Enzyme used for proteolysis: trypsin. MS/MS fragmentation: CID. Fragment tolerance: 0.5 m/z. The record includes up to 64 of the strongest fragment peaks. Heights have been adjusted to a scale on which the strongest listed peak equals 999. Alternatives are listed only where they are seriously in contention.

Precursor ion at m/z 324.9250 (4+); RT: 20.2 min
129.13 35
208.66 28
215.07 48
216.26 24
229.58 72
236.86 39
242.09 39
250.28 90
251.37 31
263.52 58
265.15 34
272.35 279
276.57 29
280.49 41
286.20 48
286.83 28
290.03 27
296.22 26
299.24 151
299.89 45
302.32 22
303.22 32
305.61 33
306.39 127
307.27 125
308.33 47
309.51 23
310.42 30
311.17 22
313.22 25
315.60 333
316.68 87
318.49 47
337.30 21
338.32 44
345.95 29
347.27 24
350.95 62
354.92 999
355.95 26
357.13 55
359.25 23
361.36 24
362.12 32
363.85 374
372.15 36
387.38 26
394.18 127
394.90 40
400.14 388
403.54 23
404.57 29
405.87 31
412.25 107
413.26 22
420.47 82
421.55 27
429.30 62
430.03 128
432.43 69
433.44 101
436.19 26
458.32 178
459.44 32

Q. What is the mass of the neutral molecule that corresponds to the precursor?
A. Subtract 1.00728 from the m/z and multiply the result by 4: 1295.671 Da.

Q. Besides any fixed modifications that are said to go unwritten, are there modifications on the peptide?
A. No.

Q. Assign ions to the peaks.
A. 299.24 [y5^2], 363.85 [y6^2], 420.47 [y7^2], 400.14 [y10^3], 458.32 [b4], 354.92 [y6-H2O^2], 459.44 [b4+i]

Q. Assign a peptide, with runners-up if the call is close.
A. VKDDIEALHEK - near certain

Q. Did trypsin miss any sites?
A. The peptide has 1, after K2.